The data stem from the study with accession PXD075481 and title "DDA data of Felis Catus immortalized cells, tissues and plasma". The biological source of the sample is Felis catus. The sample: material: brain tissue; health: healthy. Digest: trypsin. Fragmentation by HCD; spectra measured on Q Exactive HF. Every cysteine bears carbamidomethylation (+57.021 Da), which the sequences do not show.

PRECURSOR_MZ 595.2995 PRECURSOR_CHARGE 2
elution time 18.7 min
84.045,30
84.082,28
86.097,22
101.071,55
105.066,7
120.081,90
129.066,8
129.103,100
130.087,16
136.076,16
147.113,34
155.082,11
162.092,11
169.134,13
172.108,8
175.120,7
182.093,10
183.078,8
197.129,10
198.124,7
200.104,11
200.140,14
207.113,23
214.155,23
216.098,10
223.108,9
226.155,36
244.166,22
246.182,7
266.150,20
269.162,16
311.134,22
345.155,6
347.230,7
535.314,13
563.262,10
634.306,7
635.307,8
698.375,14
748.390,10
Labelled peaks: 147.113 (y(1) +K), 246.182 (y(2) +V), 347.230 (y(3) +T), 535.314 (y(5) +ST), 698.375 (y(6) +Y), 129.103 (y(1)-H2O), 130.087 (y(1)-NH3), 345.155 (b(3)-H2O), 207.113 (a(2)), 84.045 (imm. Q-NH3), 84.082 (imm. K-NH3), 101.071 (imm. Q), 120.081 (imm. F), 136.076 (imm. Y)
Best candidate: FSQQYSTTVK as its M+1 isotope (confidence 0.65); alternatively YAEQYSTTVK (confidence 0.25)
The fragments do not clearly separate these candidates.